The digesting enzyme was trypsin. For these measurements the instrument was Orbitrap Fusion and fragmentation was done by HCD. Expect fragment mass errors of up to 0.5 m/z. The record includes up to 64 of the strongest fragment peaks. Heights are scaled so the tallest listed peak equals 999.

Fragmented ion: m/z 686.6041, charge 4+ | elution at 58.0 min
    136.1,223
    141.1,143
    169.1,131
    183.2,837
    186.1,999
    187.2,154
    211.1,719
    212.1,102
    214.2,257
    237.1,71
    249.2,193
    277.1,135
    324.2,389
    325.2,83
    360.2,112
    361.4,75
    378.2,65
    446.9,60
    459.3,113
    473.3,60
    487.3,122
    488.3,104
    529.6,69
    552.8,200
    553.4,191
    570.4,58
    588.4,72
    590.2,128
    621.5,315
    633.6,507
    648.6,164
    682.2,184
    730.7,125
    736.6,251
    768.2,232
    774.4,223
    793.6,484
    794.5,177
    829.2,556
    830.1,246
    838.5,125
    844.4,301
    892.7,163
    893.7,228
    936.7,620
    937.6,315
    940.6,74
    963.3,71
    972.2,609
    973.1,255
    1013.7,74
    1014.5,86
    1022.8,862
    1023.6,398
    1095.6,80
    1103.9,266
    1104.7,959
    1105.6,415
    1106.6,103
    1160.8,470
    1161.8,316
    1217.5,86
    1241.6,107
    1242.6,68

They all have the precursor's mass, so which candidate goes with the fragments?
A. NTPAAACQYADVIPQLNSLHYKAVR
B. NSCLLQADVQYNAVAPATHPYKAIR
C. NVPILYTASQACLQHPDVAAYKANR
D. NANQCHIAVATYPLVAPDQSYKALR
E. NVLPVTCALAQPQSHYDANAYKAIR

Candidate C. Counting the matched b and y ions gives 6 for A, 5 for B, 24 for C, 6 for D and 9 for E.

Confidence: confident
Annotation:
m/z 360.2: y3
m/z 892.7: y8
m/z 446.9: y8++
m/z 1104.7: y10
m/z 1241.6: y11
m/z 621.5: y11++
m/z 529.6: y14+++
m/z 829.2: y15++
m/z 936.7: y17++
m/z 972.2: y18++
m/z 648.6: y18+++
m/z 1022.8: y19++
m/z 1103.9: y20++
m/z 736.6: y20+++
m/z 1160.8: y21++
m/z 774.4: y21+++
m/z 1217.5: y22++
m/z 844.4: y23+++
m/z 214.2: b2
m/z 963.3: y18-H2O++
m/z 1013.7: y19-H2O++
m/z 186.1: a2
m/z 793.6: y7 or y14++
m/z 136.1: imm. Y
m/z 1105.6: y10 13C
m/z 1242.6: y11 13C